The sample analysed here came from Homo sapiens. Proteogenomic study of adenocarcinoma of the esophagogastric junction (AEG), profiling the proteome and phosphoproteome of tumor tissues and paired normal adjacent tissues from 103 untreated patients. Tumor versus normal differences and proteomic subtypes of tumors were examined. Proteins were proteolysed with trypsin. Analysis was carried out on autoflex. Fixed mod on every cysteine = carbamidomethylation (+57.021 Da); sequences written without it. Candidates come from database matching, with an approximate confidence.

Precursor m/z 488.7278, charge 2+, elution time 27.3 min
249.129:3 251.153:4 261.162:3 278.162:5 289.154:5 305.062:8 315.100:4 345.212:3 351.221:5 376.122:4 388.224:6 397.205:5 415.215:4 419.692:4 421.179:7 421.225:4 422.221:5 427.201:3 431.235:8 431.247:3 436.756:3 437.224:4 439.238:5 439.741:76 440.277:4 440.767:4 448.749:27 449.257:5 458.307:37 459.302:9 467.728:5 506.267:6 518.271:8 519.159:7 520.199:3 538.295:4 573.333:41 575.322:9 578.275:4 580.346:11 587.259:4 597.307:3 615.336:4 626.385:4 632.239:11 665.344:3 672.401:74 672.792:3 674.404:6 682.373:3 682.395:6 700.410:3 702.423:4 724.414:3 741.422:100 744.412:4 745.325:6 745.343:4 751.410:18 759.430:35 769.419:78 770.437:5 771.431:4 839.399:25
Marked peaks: 573.333: y5; 458.307: y4; 632.239: b5; 519.159: b4; 745.325: b6; 278.162: y5-H2O++; 376.122: a3
Leading candidate: QCDDLIGR, probability 90%
Mods: only the fixed ones
Chemical formula: C38H65N13O15S
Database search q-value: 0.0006
Protein: Putative disintegrin and metalloproteinase domain-containing protein 5 (ADAM5, Q6NVV9)
Location: 221-228
Organism: Homo sapiens
Residues whose order the peaks leave open: Q1-D3, G7-R8